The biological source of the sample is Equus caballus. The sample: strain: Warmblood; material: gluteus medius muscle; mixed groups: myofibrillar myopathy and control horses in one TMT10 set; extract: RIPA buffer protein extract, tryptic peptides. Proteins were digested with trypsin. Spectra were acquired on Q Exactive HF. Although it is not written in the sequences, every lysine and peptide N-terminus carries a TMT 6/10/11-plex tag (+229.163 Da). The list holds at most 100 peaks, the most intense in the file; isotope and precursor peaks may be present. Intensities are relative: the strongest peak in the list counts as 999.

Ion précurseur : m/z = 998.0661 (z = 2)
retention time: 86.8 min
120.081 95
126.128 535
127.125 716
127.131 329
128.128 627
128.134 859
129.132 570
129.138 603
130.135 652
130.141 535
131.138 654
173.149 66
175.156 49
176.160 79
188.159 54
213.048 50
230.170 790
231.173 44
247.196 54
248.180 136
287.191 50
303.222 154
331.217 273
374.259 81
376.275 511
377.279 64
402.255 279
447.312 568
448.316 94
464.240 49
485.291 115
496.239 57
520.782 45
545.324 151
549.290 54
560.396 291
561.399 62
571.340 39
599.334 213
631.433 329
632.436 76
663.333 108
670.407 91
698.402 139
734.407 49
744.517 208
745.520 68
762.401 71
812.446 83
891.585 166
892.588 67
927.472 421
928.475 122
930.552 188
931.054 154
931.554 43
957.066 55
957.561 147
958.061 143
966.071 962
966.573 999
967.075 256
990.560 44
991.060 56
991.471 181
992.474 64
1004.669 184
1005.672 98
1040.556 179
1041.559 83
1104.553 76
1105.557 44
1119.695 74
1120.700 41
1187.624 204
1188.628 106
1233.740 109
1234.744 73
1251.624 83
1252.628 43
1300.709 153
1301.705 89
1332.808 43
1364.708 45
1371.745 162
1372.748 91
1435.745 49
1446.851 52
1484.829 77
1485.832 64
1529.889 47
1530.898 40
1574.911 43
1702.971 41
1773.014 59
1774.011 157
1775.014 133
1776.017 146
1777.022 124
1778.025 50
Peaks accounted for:
mz,ion
376.275,y1 +K
447.312,y2 +A
560.396,y3 +I
631.433,y4 +A
744.517,y5 +L
891.585,y6 +F
1004.669,y7 +L
1119.695,y8 +D
1233.740,y9 +N
1332.808,y10 +V
1446.851,y11 +N
331.217,b1 +T
402.255,b2 +A
549.290,b3 +M(+15.99)
663.333,b4 +N
762.401,b5 +V
991.471,b7 +ND
1104.553,b8 +L
1251.624,b9 +F
1364.708,b10 +L
1435.745,b11 +A
1529.889,y12-CH4SO
485.291,b3-CH4SO
599.334,b4-CH4SO
698.402,b5-CH4SO
812.446,b6-CH4SO
927.472,b7-CH4SO
1040.556,b8-CH4SO
1187.624,b9-CH4SO
1300.709,b10-CH4SO
1371.745,b11-CH4SO
1484.829,b12-CH4SO
303.222,a1
374.259,a2
734.407,a5
966.071,p-CH4SO 2+
120.081,immonium F
230.170,tag ion
126.128,reporter ion
127.125,reporter ion
127.131,reporter ion
128.128,reporter ion
128.134,reporter ion
129.132,reporter ion
129.138,reporter ion
130.135,reporter ion
130.141,reporter ion
131.138,reporter ion
231.173,tag ion M+1
377.279,y1 M+1
448.316,y2 M+1
561.399,y3 M+1
632.436,y4 M+1
745.520,y5 M+1
892.588,y6 M+1
928.475,b7-CH4SO M+1
966.573,p-CH4SO 2+ M+1
967.075,p-CH4SO 2+ M+2
992.474,b7 M+1
1005.672,y7 M+1
1041.559,b8-CH4SO M+1
1105.557,b8 M+1
1120.700,y8 M+1
1188.628,b9-CH4SO M+1
1234.744,y9 M+1
1252.628,b9 M+1
1301.705,b10-CH4SO M+1
1372.748,b11-CH4SO M+1
1485.832,b12-CH4SO M+1
1530.898,y12-CH4SO M+1
Interpretation: TAM(+15.99)NVNDLFLAIAK (almost certain, 99%)
Modifications: oxidation on M3; Calculated monoisotopic mass: 1994.1276 Da; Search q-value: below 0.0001; Source protein: small monomeric GTPase (RAB5B, A0A5F5Q1S9); Protein positions: 215-228; Organism: Equus caballus